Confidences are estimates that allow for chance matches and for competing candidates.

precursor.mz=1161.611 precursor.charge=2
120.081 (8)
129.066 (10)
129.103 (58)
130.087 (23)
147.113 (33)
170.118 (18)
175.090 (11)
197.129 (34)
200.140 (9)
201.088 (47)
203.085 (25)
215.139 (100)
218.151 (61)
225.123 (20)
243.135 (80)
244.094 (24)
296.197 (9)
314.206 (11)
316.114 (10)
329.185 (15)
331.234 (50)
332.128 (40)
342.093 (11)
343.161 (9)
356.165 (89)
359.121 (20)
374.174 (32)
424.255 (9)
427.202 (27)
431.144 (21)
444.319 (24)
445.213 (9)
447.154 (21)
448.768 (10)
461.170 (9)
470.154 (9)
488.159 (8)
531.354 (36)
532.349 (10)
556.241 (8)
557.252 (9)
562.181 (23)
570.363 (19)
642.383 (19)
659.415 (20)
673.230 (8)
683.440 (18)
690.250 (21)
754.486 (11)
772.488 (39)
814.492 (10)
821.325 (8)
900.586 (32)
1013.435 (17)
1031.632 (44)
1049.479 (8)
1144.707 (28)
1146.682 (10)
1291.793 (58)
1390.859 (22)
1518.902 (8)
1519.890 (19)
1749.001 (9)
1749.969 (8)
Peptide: EIMAEDDQVFLMKLQSLLAK
How sure: 0.99
Modifications: none
Chemical formula: C103H172N24O32S2
Matched intensity: 80%
Cleavages seen: 16 of 19
Protein: Cytoplasmic dynein 1 light intermediate chain 1 (DYNC1LI1, Q9Y6G9)
Location: 366-385
Measured neutral mass: 2321.207 Da
Fragment assignments:
y1: 147.113
y2: 218.151
y3: 331.234
y4: 444.319
y5: 531.354
y6: 659.415
y7: 772.488
y8: 900.586
y9: 1031.632
y10: 1144.707
y11: 1291.793
y12: 1390.859
y13: 1518.902
b2: 243.135
b3: 374.174
b4: 445.213
y1-H2O: 129.103
y1-NH3: 130.087
y2-H2O: 200.140
y3-NH3: 314.206
y6-NH3: 642.383
y7-H2O: 754.486
b2-H2O: 225.123
b3-H2O: 356.165
b4-H2O: 427.202
b5-H2O: 556.241
b9-H2O: 1013.435
a2: 215.139
internal MA-CO: 175.090
internal AE: 201.088
internal MA: 203.085
internal DQ: 244.094
internal AED: 316.114
internal LQS: 329.185
internal MAE: 332.128
internal DQV: 343.161
internal DDQ: 359.121
internal AEDD: 431.144
internal MAED: 447.154
imm. F: 120.081

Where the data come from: The biological source of the sample is Homo sapiens. Cleavage enzyme: trypsin. Fragmentation by HCD.